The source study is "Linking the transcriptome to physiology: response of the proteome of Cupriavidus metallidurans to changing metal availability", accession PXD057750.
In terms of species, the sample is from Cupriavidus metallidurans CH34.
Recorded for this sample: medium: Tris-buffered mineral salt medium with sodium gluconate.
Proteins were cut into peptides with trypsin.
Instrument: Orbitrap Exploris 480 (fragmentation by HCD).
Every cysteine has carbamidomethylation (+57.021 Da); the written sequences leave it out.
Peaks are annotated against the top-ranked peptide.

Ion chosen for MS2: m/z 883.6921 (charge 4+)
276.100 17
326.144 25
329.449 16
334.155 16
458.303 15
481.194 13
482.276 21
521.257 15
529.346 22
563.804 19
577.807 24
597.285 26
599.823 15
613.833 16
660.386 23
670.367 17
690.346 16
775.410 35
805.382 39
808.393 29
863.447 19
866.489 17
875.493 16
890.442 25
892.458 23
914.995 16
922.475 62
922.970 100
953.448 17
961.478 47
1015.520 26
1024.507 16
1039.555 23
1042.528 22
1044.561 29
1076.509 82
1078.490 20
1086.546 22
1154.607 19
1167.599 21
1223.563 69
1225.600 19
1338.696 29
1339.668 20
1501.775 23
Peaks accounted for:
458.303,y4
529.346,y5
660.386,y6
775.410,y7
890.442,y8
961.478,y9
1076.509,y10
1223.563,y11
597.285,b5
1154.607,b10
577.807,b10²⁺
1501.775,b13
326.144,internal PNN
First choice: MAEHKPAIIYLAYPNNPTGNLFDADDMAAIVR
Confidence: 0.90
Molecular formula: C158H243N41O47S2 | Calculated mass: 3530.7326 Da | Mass error: +1.9 ppm | Matched intensity: 36% | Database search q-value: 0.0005 | Source protein: Histidinol-phosphate aminotransferase (hisC, Q1LIA7) | Location: 152-183 | Taxon: Cupriavidus metallidurans | Residues the ladder does not order: M1-K5, P6-Y10, L11-Y13, P14-L21, A29-R32